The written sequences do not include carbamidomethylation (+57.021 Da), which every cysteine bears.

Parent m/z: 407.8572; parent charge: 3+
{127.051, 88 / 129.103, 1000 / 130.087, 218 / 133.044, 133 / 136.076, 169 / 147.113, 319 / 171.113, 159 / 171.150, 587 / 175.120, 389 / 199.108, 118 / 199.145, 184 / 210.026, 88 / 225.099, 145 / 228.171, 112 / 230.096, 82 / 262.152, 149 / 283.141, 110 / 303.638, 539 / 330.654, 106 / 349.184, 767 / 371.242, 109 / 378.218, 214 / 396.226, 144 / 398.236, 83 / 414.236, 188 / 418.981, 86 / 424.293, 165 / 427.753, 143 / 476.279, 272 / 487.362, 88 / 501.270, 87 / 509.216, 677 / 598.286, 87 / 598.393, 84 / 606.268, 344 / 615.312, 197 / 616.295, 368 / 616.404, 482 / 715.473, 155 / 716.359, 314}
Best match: GDKLSDPCSSR
Match confidence: 99%
Could also be: none
Modified residues: only the fixed ones
Calculated monoisotopic mass: 1220.5456 Da
Error: +3.4 ppm
Share of listed intensity explained: 42%
Bond coverage: 7 of 10
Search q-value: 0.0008
Source protein: NK-tumor recognition protein (NKTR, P30414)
Organism: Homo sapiens
Peak assignments:
133.044 → imm(C(cam))
175.120 → y1
199.108 → b4-17^2
262.152 → y2
283.141 → b3-18
303.638 → y5^2
349.184 → y3
396.226 → b4-18
414.236 → b4
501.270 → b5
509.216 → y4
598.286 → b6-18
606.268 → y5
616.295 → b6

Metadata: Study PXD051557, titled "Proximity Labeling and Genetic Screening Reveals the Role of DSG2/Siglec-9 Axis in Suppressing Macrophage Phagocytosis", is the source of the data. The sample was obtained from Homo sapiens. Sample conditions: strain: A375 melanoma cell line; material: cells; extract: streptavidin enrichment of biotinylated proteins. Digested with trypsin. Instrument and fragmentation method: Q Exactive, HCD.